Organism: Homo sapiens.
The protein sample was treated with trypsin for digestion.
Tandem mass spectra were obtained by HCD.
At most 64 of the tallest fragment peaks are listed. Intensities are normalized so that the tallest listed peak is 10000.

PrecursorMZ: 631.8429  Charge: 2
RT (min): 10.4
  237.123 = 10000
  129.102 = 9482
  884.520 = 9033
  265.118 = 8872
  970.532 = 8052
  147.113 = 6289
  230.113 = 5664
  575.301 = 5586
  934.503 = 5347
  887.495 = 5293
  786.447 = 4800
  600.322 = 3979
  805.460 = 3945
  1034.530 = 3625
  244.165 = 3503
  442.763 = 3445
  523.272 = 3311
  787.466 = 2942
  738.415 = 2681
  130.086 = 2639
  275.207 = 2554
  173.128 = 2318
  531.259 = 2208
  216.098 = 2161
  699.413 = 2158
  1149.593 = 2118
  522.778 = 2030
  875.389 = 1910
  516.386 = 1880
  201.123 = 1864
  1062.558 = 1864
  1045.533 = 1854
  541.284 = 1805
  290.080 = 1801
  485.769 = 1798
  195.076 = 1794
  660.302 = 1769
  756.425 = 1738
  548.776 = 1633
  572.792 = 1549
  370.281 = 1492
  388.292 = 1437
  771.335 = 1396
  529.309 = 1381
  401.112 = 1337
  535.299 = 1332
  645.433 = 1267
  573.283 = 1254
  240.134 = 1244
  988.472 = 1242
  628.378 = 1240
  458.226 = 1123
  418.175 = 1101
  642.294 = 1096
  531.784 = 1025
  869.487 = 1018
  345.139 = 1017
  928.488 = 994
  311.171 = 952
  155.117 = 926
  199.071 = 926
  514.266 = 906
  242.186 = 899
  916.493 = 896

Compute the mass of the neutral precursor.
It comes to 1261.671 Da, via (m/z − 1.00728) × 2.

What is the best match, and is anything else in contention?
LSQEC(+57.02)EKLKK, probability 0.99

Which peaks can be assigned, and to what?
129.10,y1-H2O
130.09,y1-NH3
147.11,y1
173.13,a2
201.12,b2
275.21,y2
311.17,b3-H2O
345.14,internal SQE
370.28,y3-H2O
388.29,y3
418.18,internal C(+57.02)EK
458.23,b4
516.39,y4
522.78,y8-H2O(2+)
523.27,y8-NH3(2+)
531.26,internal C(+57.02)EKL
531.78,y8(2+)
575.30,y9(2+)
645.43,y5
805.46,y6
875.39,b7
916.49,y7-H2O
934.50,y7
988.47,b8
1045.53,y8-NH3
1062.56,y8
1149.59,y9
Likely interfering peptide: TQM(+15.99)TSAVREPK (2+, m/z 632.32): b2 230.11, y2 244.17, y4 529.31, y5 628.38, y6 699.41, y7 786.45, y8 887.50, y9 1034.53